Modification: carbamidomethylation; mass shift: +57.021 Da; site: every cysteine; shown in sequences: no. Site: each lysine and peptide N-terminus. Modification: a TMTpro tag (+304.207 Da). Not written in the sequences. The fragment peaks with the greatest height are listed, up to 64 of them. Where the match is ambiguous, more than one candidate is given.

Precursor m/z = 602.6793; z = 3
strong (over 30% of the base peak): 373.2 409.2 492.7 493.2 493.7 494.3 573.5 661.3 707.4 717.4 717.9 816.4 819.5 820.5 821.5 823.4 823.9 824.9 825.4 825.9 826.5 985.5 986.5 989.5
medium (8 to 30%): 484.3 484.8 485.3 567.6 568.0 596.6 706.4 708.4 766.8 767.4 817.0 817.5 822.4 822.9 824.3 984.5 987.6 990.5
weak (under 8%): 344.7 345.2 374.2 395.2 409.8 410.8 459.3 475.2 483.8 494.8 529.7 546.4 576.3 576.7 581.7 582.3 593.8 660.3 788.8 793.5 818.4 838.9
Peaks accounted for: 373.2 y3, 793.5 y7, 989.5 y9, 573.5 y10 2+, 475.2 b2, 546.4 b3, 661.3 b4, 409.2 b5 2+, 717.4 b11 2+, 766.8 b12 2+, 816.4 b13 2+, 596.6 precursor-H2O 3+, 374.2 y3 isotope, 990.5 y9 isotope
Rank 1: AVADRPVFASDVVR
Assignment confidence: 98%
Lower-ranked matches: none close
Mods: only the fixed ones
Formula: C74[13C]7H133N21[15N]2O23
Calculated monoisotopic mass: 1805.0120 Da
Mass error: +2.2 ppm
Intensity explained: 27%
From protein: Xanthine dehydrogenase, molybdenum binding subunit (KY5_3098c, A0A291Q9C1)
Location: 99-112
Organism: Streptomyces formicae
Neutral mass: 1805.016 Da
Residues whose order the peaks leave open: A1-V2, P6-V7, F8-D11

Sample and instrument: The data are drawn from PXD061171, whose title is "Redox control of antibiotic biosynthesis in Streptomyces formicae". Source organism: Streptomyces formicae. Conditions of this sample: material: whole-cell biomass; medium: SFM agar; time: 5 days growth. The peptides come from proteins digested with trypsin. Instrument: Orbitrap Eclipse, CID. Low-resolution MS/MS; allow 0.5 m/z on fragment masses.